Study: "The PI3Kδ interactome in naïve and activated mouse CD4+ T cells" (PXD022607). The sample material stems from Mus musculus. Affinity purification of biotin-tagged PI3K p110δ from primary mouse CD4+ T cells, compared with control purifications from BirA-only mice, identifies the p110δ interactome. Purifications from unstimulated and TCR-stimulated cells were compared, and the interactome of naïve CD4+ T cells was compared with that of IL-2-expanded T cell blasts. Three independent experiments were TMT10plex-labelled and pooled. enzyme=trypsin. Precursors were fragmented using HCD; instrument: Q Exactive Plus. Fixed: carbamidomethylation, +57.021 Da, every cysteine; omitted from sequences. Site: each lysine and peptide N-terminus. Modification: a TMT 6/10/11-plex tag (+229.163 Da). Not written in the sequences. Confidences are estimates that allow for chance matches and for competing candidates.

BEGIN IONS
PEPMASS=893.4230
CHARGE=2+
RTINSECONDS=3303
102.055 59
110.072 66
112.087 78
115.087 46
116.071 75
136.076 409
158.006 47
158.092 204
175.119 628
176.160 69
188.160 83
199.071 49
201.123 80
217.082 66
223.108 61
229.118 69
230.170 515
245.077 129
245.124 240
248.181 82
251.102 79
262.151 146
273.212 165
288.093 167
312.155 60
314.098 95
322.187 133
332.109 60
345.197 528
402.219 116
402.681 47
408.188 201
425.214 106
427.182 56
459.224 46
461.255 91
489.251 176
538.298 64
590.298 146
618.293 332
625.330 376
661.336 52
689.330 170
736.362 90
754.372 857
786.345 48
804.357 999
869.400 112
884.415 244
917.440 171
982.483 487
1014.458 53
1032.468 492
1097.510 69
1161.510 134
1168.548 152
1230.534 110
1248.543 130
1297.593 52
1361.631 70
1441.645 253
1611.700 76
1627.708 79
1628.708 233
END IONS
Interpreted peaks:
102.055,imm(E)
112.087,imm(R-NH3)
136.076,imm(Y)
158.092,y1-NH3
175.119,y1
199.071,internal SE-H2O
201.123,internal SL
217.082,internal SE
223.108,internal YS-CO
229.118,internal DI
230.170,intact tag
245.077,internal DE
245.124,y2-NH3
251.102,internal YS
262.151,y2
314.098,internal DES-H2O
332.109,internal DES
345.197,b1
402.219,b2
408.188,y3-NH3
425.214,y3
461.255,a3
489.251,b3
538.298,y4
590.298,a4
618.293,b4
625.330,y5
661.336,a5
689.330,b5
736.362,y6-H2O
754.372,y6
786.345,b6-H2O
804.357,b6
869.400,y7
884.415,precursor-H2O^2+
917.440,b7
982.483,y8
1014.458,b8-H2O
1032.468,b8
1097.510,y9
1161.510,b9
1168.548,y10
1230.534,b10-H2O
1248.543,b10
1297.593,y11
1361.631,b11
1441.645,y13
Best hit: N(deam)GSEADIDESLYSR [confident, 99%]
Modifications: deamidation on N1 | Theoretical neutral mass: 1784.8267 Da | Precursor mass error: +2.6 ppm | Share of listed intensity explained: 87% | Bonds covered: 13 of 13